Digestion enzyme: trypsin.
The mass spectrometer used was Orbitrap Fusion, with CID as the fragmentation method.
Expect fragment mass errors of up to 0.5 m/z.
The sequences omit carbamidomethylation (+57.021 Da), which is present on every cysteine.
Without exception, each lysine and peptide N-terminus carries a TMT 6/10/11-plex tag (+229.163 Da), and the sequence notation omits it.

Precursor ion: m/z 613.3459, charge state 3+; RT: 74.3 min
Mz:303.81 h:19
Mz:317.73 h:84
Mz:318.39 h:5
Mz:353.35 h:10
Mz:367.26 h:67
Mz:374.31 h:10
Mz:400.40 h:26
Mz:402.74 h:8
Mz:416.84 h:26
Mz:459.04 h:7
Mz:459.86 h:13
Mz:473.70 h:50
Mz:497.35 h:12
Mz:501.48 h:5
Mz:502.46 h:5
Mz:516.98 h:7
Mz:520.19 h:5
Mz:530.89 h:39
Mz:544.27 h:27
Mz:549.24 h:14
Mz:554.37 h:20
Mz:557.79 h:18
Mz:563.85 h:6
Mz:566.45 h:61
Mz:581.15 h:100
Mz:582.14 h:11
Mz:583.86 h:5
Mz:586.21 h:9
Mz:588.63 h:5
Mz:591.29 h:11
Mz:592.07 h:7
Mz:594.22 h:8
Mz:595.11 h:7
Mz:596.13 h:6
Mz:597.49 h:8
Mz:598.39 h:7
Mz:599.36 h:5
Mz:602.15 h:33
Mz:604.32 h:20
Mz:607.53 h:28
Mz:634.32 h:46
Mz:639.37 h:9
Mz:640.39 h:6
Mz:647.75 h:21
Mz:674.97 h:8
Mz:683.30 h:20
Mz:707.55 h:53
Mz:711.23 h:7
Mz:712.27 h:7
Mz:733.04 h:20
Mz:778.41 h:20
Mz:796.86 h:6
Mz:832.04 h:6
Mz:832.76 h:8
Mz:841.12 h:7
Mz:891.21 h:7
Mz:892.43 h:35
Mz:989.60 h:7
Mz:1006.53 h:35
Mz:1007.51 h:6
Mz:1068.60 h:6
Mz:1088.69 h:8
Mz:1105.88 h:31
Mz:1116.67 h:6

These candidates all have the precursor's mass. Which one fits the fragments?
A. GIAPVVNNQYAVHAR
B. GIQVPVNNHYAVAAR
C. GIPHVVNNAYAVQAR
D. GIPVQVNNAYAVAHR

Result: C, GIPHVVNNAYAVQAR. In terms of matched b and y ions, the counts are 4 for A, 6 for B, 21 for C and 5 for D.

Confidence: near certain, 99%
Peak annotations: b4^2 317.73, b5^2 367.26, b9^2 566.45, y6 707.55, b7^2 473.70, b4 634.32, b8^2 530.89, y9 1006.53, y8 892.43, parent-18^3 607.53, y5 544.27, b6^2 416.84, b2 400.40, b10^2 647.75, b12^2 733.04, b11^2 683.30, y7 778.41, b9-17^2 or b9-18^2 557.79, b3 497.35, y3 374.31, b13^2 796.86, y9 13C 1007.51